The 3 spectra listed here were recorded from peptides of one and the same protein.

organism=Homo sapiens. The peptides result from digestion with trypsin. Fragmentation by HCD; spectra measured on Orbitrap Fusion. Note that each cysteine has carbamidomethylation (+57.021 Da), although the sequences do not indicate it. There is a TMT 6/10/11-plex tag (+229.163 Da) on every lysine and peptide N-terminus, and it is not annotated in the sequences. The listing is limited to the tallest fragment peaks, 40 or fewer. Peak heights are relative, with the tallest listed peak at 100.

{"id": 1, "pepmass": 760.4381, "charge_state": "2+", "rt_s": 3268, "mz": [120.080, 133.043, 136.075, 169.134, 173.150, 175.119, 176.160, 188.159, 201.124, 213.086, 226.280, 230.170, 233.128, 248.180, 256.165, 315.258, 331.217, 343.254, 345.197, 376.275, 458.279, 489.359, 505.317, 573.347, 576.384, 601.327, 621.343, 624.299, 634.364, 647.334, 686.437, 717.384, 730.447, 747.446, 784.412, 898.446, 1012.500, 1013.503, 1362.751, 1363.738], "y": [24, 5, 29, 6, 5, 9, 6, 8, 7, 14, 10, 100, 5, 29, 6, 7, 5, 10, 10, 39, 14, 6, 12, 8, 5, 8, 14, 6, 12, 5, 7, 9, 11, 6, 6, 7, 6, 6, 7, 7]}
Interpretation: LCVDQWLK
Est. probability: 98%
Labelled peaks: 133.043 (C(cam) immonium), 230.170 (intact tag), 315.258 (a1+), 343.254 (b1+), 376.275 (y1+), 489.359 (y2+), 717.384 (b4+), 1013.503 (b6-H2O+)

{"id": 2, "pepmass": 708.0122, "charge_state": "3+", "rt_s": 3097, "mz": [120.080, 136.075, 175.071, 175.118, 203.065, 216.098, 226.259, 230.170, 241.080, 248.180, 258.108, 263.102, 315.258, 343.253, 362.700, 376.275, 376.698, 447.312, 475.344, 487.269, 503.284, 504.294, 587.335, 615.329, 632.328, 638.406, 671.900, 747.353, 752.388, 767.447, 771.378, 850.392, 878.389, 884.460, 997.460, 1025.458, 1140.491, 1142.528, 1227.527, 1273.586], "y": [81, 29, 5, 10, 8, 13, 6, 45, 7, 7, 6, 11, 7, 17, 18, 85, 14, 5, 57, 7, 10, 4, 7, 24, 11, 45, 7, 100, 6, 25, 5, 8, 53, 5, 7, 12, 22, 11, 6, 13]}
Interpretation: ICEDMFDSQEYVK
Est. probability: 99%
Labelled peaks: 120.080 (F immonium), 136.075 (Y immonium), 175.071 (internal DS-CO), 203.065 (internal DS), 216.098 (internal SQ), 230.170 (intact tag), 258.108 (internal QE), 263.102 (internal FD), 315.258 (a1+), 343.253 (b1+), 376.275 (y1+), 475.344 (y2+), 503.284 (b2+), 632.328 (b3+), 638.406 (y3+), 747.353 (b4+), 767.447 (y4+), 878.389 (b5+), 997.460 (a6+), 1025.458 (b6+), 1140.491 (b7+), 1227.527 (b8+)

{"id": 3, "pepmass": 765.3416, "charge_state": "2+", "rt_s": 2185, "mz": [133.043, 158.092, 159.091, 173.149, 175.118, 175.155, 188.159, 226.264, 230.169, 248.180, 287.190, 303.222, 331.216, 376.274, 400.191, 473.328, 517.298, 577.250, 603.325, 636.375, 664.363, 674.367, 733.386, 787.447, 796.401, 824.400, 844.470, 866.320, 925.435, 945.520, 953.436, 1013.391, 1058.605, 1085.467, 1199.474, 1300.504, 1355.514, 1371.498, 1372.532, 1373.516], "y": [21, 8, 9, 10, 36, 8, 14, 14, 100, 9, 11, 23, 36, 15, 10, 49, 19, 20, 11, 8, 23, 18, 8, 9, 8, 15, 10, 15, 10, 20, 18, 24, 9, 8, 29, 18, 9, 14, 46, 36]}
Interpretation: TWFCECNQR
Est. probability: 99%
Labelled peaks: 133.043 (C(cam) immonium), 158.092 (y1-NH3+), 159.091 (W immonium), 175.118 (y1+), 230.169 (intact tag), 303.222 (a1+), 331.216 (b1+), 400.191 (y3-NH3+), 517.298 (b2+), 577.250 (y4+), 636.375 (a3+), 664.363 (b3+), 796.401 (a4+), 824.400 (b4+), 866.320 (y6+), 925.435 (a5+), 953.436 (b5+), 1013.391 (y7+), 1199.474 (y8+)

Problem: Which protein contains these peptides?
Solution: E3 SUMO-protein ligase ZNF451 (ZNF451, Q9Y4E5).

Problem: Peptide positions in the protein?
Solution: LCVDQWLK (132-139), TWFCECNQR (471-479), ICEDMFDSQEYVK (610-622).

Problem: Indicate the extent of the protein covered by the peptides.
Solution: The coverage comes to 30 of 1061 residues, or 3%.